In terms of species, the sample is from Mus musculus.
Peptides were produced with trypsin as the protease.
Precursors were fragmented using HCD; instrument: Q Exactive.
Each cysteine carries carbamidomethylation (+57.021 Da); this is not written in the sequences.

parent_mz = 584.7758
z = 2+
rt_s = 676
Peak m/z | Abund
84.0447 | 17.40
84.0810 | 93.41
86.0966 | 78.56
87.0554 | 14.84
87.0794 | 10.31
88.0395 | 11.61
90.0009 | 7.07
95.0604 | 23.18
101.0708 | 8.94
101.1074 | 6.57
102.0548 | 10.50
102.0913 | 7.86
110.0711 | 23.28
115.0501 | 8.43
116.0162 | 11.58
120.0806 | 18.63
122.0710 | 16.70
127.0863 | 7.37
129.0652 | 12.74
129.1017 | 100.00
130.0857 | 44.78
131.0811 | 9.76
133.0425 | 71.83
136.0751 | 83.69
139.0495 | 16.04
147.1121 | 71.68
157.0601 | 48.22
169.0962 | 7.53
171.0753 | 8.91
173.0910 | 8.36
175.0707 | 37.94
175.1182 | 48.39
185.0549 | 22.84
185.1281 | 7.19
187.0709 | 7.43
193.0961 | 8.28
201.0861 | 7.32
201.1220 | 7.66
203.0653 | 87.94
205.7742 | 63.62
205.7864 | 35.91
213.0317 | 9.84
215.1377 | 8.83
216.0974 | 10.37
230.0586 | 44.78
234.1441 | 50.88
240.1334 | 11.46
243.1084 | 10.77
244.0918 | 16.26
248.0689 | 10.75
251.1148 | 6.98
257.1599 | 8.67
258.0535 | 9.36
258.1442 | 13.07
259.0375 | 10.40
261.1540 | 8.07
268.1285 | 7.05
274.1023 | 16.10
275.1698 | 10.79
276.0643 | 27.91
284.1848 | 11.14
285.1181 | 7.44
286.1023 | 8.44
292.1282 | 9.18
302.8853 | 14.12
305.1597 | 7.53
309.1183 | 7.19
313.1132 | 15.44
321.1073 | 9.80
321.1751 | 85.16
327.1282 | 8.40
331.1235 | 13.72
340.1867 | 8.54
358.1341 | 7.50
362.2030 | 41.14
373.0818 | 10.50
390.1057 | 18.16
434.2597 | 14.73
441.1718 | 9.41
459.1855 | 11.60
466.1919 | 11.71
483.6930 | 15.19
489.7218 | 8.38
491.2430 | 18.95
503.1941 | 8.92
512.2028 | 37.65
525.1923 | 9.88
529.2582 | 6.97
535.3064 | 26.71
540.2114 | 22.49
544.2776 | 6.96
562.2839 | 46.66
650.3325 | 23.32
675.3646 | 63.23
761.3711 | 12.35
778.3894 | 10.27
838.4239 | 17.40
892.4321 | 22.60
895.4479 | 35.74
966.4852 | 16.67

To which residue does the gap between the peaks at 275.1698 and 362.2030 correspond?
The gap amounts to 87.0332; the matching residue is serine (S) at residue mass 87.0320.

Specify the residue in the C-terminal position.
K = lysine.

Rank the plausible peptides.
- SDAGYLAESQK (secure, 99%)

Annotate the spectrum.
y1 147.1121 | y2 275.1698 | y3 362.2030 | y4 491.2430 | y5 562.2839 | y6 675.3646 | y7 838.4239 | y8 895.4479 | y9 966.4852 | b2 203.0653 | b3 274.1023 | b4 331.1235 | y1-H2O 129.1017 | y1-NH3 130.0857 | y2-H2O 257.1599 | y2-NH3 258.1442 | b2-H2O 185.0549 | b4-H2O 313.1132 | a2 175.0707 | internal DAG 244.0918 | internal AGY 292.1282 | imm(E-H2O) 84.0447 | imm(K-NH3) 84.0810 | imm(L/I) 86.0966 | imm(D) 88.0395 | imm(Q) 101.0708 | imm(K) 101.1074 | imm(E) 102.0548 | imm(Y) 136.0751

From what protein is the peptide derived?
Trifunctional enzyme subunit alpha, mitochondrial (Hadha, Q8BMS1), residues 316 to 326.

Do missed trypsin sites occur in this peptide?
There are none.

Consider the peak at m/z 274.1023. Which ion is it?
Peak at m/z 274.1023, assigned b3: the first 3 residues (SDA), charge 1+.

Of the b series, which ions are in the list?
b2, b3 and b4.